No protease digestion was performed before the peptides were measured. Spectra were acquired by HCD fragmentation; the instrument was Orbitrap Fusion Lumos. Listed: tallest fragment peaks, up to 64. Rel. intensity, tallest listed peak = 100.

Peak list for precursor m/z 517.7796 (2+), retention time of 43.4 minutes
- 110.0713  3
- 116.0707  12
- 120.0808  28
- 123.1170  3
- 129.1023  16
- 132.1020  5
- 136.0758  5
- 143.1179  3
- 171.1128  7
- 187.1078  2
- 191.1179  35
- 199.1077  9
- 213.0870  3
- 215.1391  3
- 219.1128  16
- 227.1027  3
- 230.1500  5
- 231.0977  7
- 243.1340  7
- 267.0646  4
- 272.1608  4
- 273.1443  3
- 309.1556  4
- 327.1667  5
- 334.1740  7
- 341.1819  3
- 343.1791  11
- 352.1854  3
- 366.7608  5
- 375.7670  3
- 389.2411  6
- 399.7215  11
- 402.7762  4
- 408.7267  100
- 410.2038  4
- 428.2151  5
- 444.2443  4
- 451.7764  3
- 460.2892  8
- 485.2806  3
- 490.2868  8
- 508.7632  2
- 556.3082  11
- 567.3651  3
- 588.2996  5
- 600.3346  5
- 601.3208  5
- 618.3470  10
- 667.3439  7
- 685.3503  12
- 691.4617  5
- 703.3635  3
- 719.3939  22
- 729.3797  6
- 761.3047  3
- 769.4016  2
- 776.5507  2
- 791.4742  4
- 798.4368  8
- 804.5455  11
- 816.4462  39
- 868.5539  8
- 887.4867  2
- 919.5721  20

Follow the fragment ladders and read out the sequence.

From precursor m/z 517.7796 and charge 2+, the neutral mass comes to 1033.545 Da.

Starting from water plus a proton (19.018), the y series reads from the C-terminus:
y1 132.1020: +113.0842 = L/I
y3 389.2411: +257.1391 = possibly E + K, or R + T
y4 490.2868: +101.0457 = T
y5 618.3470: +128.0602 = Q
y6 719.3939: +101.0469 = T
y7 816.4462: +97.0523 = P
y8 887.4867: +71.0405 = A
Taking the last y ion from MH+ leaves 147.07 = F

Partial sequence: FAPTQT{257.1391}L. Each L may be isoleucine.

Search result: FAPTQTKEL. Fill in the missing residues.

257.1391 = KE (calculated 257.138)
Total: 1033.544 Da calculated, 1033.545 Da from the precursor.

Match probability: 99%
Identified fragments:
408.7267: y7++
816.4462: y7
191.1179: a2
120.0808: Imm-F
719.3939: y6
219.1128: b2
685.3503: internal-PTQTKE
556.3082: internal-PTQTK
399.7215: y7-H2O++
618.3470: y5
199.1077: internal-PT
490.2868: y4
798.4368: y7-H2O
243.1340: y2-H2O
171.1128: internal-PT-CO
389.2411: y3
428.2151: internal-PTQT
600.3346: y5-H2O
132.1020: y1
327.1667: internal-PTQ
601.3208: y5-NH3
230.1500: internal-TK
444.2443: y8++
309.1556: internal-PTQ-H2O
887.4867: y8